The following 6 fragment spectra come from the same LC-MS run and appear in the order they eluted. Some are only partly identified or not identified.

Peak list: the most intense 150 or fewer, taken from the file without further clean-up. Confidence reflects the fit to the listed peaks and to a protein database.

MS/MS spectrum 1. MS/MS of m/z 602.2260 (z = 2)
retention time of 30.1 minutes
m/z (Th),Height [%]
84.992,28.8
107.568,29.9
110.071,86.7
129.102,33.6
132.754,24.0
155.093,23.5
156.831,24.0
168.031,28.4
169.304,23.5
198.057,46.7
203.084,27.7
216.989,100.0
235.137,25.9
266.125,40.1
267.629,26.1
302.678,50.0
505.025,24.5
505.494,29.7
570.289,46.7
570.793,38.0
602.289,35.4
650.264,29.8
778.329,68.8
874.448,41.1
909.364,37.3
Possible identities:
1. M(ox)M(ox)MQSGESDR - strong
Precursor mass error: +0.7 ppm; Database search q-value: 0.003; From protein: ADP/ATP translocase 4 (Slc25a31, Q3V132); Residues: 251-260; Residues the ladder does not order: S5-R10
Fragment ions: 778.33 y7; 909.36 y8; 650.26 y6

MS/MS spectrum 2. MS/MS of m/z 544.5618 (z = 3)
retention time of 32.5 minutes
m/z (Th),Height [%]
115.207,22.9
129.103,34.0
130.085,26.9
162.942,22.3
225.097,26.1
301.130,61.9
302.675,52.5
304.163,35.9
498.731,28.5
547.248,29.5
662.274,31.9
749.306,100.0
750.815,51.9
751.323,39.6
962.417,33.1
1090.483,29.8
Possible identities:
1. MGDTHQNVSDNEER - very strong
Precursor mass error: -0.4 ppm; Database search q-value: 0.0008; From protein: E3 ubiquitin-protein ligase TRIM21 (Trim21, Q3U7K7); Residues: 307-320; Residues the ladder does not order: G2-H5, N7-V8, N11-E12, E13-R14
Fragment ions: 749.31 y6; 750.82 y13^2+; 751.32 y13^2+ M+1; 304.16 y2; 962.42 y8; 662.27 y5; 1090.48 y9; 547.25 y4

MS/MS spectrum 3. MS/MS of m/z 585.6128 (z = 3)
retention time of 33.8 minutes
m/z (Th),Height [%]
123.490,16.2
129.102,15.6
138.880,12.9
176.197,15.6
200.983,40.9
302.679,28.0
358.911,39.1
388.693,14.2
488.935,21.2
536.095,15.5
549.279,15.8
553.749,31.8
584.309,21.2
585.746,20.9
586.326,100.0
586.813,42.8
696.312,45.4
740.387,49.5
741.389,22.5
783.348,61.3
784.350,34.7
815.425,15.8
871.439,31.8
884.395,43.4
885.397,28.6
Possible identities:
1. KPAAESVGMTSSNSSSSK - weak
Fragment ions: 783.35 y8; 740.39 b8; 696.31 y7; 884.40 y9; 784.35 y8 M+1; 871.44 b9; 885.40 y9 M+1; 741.39 b8 M+1; 129.10 y1-H2O

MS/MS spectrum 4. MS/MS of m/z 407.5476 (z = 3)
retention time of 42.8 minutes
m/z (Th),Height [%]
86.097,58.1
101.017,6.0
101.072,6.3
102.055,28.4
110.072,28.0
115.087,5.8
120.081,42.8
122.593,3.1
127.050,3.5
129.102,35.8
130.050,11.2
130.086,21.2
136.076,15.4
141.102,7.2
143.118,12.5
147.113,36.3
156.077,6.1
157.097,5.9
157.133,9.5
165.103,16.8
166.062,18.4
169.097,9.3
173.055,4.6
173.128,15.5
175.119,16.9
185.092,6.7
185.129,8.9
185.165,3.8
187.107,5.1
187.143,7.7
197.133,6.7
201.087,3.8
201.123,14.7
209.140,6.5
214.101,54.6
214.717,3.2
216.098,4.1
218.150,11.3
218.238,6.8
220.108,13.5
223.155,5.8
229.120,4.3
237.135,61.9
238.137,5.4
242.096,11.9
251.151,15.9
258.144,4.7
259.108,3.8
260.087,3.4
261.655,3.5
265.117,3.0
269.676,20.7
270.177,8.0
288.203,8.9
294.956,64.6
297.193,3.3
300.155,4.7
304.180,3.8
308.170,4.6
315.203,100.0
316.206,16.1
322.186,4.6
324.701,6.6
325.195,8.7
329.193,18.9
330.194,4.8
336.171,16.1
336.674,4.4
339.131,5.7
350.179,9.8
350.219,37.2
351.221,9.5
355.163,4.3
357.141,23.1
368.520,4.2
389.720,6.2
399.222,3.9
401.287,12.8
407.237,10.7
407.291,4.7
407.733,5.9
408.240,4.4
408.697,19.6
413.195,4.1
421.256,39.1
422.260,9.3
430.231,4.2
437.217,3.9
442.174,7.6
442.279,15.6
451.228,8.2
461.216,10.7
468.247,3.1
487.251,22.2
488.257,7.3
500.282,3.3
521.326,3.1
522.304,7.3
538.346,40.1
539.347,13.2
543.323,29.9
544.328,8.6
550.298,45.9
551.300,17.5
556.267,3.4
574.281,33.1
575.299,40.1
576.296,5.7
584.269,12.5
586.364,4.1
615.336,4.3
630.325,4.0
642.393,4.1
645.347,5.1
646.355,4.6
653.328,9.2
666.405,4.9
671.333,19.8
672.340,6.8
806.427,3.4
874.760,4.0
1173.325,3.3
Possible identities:
1. VHLAEPSGDPAK - very strong
Precursor mass error: +1.0 ppm; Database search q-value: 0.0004; From protein: 14 kDa phosphohistidine phosphatase (Phpt1, Q9DAK9); Residues: 26-37; Residues the ladder does not order: V1-H2
Fragment ions: 315.20 y3; 237.14 b2; 86.10 Imm-L/I; 550.30 b5; 421.26 b4; 350.22 b3; 147.11 y1; 129.10 y1-H2O; 574.28 y6; 102.06 Imm-E; 110.07 Imm-H; 357.14 PSGD internal; 487.25 y5; 130.09 y1-NH3; 671.33 y7; 551.30 b5 M+1; 316.21 y3 M+1; 336.17 y7^2+; 201.12 y2-NH3; 218.15 y2; 351.22 b3 M+1; 422.26 b4 M+1; 653.33 y7-H2O; 451.23 HLAE internal; 522.30 a5; 488.26 y5 M+1; 672.34 y7 M+1; 209.14 a2; 238.14 b2 M+1; 322.19 HLA internal; 336.67 y7^2+ M+1; 430.23 y4; 260.09 SGD internal; 556.27 y6-H2O; 297.19 y3-H2O

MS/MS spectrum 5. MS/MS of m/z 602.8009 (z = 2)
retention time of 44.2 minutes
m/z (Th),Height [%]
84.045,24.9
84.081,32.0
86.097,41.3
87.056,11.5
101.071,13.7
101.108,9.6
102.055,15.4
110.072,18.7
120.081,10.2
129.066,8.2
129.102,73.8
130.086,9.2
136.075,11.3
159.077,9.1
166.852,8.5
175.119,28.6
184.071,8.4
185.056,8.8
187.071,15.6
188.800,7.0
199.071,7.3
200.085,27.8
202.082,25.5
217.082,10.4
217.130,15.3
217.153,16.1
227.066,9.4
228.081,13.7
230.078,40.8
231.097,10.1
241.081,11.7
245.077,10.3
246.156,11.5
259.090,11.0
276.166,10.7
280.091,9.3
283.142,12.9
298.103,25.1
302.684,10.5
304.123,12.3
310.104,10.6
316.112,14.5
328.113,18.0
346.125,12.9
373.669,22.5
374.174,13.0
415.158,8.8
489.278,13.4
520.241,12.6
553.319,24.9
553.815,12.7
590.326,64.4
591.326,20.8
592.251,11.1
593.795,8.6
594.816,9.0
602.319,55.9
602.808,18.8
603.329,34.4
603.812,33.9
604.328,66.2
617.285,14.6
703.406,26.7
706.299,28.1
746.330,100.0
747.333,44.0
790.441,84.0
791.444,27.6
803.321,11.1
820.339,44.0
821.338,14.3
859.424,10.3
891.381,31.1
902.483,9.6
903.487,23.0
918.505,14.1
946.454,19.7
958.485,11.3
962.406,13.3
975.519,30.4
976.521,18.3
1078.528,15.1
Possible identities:
1. NDGQSITNVTR - very strong
Precursor mass error: +2.4 ppm; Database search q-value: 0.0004; From protein: RNA helicase Mov10l1 (Mov10l1, Q99MV5); Residues: 655-665; Residues the ladder does not order: N1-D2, N8-V9
Fragment ions: 790.44 y7; 590.33 y5; 86.10 Imm-L/I; 230.08 b2; 975.52 y9; 175.12 y1; 791.44 y7 M+1; 703.41 y6; 202.08 a2; 84.05 Imm-Q-NH3; 591.33 y5 M+1; 602.81 precursor^2+; 976.52 y9 M+1; 918.51 y8; 101.07 Imm-Q; 489.28 y4; 87.06 a1; 958.49 y9-NH3; 276.17 y2; 415.16 b4; 593.80 precursor-H2O^2+

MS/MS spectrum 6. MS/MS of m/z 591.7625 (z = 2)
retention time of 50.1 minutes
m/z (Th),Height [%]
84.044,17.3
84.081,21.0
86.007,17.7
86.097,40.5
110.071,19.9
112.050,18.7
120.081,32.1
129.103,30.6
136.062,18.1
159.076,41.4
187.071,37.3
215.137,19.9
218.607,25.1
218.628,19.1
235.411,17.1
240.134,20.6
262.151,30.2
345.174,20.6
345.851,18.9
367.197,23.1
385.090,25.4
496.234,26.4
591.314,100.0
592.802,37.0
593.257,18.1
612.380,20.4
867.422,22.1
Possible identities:
1. GEEEELEYGK - strong
Precursor mass error: +1.4 ppm; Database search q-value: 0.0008; From protein: Disintegrin and metalloproteinase domain-containing protein 1b (Adam1b, Q8R534); Residues: 762-771; Residues the ladder does not order: G1-E2, E4-L6, Y8-K10
Fragment ions: 159.08 a2; 86.10 Imm-L/I; 187.07 b2; 129.10 y1-H2O; 496.23 y4; 367.20 y3; 867.42 y7; 84.08 Imm-K-NH3; 84.04 Imm-E-H2O

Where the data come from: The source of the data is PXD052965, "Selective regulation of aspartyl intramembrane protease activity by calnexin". The sample was obtained from Mus musculus. Testis lysed in 0.5% DDM, anti-SPPL2c sepharose immunoprecipitation, on-bead trypsin then Lys-C digestion, C18 desalting; nanoLC (120 min gradient) on Q Exactive HF, DDA Top10; Progenesis QIP label-free quantification. Recorded for this sample: material: testis; treatment: immunoprecipitation with anti-SPPL2c beads; extract: 0.5% DDM lysate, on-bead tryptic digest. Proteins were proteolysed with trypsin. The instrument used was Q Exactive HF.